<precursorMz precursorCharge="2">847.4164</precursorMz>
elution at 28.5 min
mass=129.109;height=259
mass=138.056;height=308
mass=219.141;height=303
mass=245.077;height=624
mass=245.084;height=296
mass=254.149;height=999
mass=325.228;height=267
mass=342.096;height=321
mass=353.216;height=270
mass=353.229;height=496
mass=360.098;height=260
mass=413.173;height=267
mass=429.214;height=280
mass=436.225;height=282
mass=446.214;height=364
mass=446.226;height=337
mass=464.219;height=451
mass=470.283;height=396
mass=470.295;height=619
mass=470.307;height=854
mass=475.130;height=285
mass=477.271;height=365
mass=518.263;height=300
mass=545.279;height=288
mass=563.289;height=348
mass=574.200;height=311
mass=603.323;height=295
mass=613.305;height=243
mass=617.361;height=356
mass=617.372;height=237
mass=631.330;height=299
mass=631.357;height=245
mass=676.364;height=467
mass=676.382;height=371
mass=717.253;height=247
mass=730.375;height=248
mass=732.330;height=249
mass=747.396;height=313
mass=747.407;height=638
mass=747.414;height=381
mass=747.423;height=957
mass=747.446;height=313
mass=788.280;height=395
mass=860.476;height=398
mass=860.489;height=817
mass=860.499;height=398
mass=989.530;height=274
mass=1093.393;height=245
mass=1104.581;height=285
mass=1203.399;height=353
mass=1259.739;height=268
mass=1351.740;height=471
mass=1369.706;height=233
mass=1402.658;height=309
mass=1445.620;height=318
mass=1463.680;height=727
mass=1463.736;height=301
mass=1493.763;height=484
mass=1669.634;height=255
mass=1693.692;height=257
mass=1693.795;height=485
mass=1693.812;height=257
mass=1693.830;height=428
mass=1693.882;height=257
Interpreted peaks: b5-H2O at 446.21; b5 at 464.22; b6-H2O at 545.28; b6 at 563.29; b7 at 676.38; b14 2+ at 732.33; b8 at 747.41; b9 at 860.50; b10 at 989.53; b11 at 1104.58; b14 at 1463.68; prec at 1693.83
Ranked matches:
#1 GPHTAVLALEDEDDVL, confident
Formula: C73H116N18O28
Monoisotopic mass: 1692.8206 Da
Explained intensity: 19%
Cleavages seen: 8 of 15
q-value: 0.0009
Source protein: Low-density lipoprotein receptor-related protein 10 (LRP10, Q7Z4F1)
Organism: Homo sapiens
Neutral mass: 1692.818 Da
Order taken from the database: G1-A5, E12-D14, V15-L16

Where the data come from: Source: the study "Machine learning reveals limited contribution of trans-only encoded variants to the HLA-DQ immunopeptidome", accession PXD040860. The analysed material came from Homo sapiens. HLA-DQ affinity purification with SPVL3 antibody from cell pellets, acid elution, offline C18 RP-HPLC fractionation at pH 2 (2-min fractions), with iRT peptides added; nanoLC C18 gradient, TripleTOF 5600, positive mode IDA with CID. Recorded for this sample: run type: fraction series; strain: IHW09084; material: HLA-homozygous B lymphoblastoid cells; medium: RPMI with 15% fetal bovine serum and sodium pyruvate; extract: HLA-DQ-bound peptides (SPVL3 antibody affinity eluate); fraction: RP-HPLC fraction 23. The peptides under study were measured in the absence of a protease digestion step. Instrument = TripleTOF 5600.